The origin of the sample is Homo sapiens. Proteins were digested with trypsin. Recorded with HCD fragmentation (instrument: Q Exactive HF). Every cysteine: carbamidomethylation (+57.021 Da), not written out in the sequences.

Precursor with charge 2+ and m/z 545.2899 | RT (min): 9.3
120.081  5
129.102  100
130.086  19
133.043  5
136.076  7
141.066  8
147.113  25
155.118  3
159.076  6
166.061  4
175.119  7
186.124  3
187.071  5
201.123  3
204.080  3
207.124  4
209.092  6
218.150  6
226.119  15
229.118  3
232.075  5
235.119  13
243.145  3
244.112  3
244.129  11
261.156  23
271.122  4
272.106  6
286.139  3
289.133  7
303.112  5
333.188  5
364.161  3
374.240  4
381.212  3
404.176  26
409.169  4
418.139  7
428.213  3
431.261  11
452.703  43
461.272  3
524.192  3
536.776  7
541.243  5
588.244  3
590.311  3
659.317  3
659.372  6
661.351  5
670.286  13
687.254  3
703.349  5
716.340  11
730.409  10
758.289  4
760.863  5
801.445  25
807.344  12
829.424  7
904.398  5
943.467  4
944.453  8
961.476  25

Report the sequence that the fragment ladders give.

The precursor sits at m/z 545.2899 with charge 2+, so the neutral mass is 1088.565 Da.

The y ladder begins at 19.018 (water plus a proton) and is read from the C-terminus:
y1 147.113: +128.095 = K
y2 261.156: +114.043 = N
y3 374.240: +113.084 = L/I
y4 431.261: +57.021 = G
y6 659.372: +228.111 = possibly D + L/I, or E + V, or M + P
y7 730.409: +71.037 = A
y8 801.445: +71.036 = A
y9 961.476: +160.031 = C(+57.02)
The whole peptide (MH+) lies 128.10 above the last y ion, matching K

b ions: N-terminus first, starting mass one proton (1.007):
b2 289.133: +288.126 = possibly C(+57.02) + K
b 659.317: +370.184 = an unassigned stretch
b 716.340: +57.023 = G
b 829.424: +113.084 = L/I
b 943.467: +114.043 = N
Delta mass, final b ion to full peptide (MH+ minus water): 128.09 = K

From these steps alone: KCAA(228.111 Da)GLNK. Leu and Ile weigh the same, so both are written L.

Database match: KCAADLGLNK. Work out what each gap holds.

228.111: DL, 228.111 by calculation
Total: 1088.565 Da calculated, 1088.565 Da from the precursor.

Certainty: high
Peak labels:
129.10,y1-H2O
130.09,y1-NH3
133.04,imm. C(cam)
147.11,y1
243.15,y2-H2O
244.13,y2-NH3
261.16,y2
271.12,b2-H2O
272.11,b2-NH3
286.14,int(DLG)
289.13,b2
303.11,int(CAA)
374.24,y3
418.14,int(CAAD)
431.26,y4
536.78,precursor-NH3²⁺
659.32,b6
659.37,y6
716.34,b7
730.41,y7
801.45,y8
829.42,b8
943.47,b9
944.45,y9-NH3
961.48,y9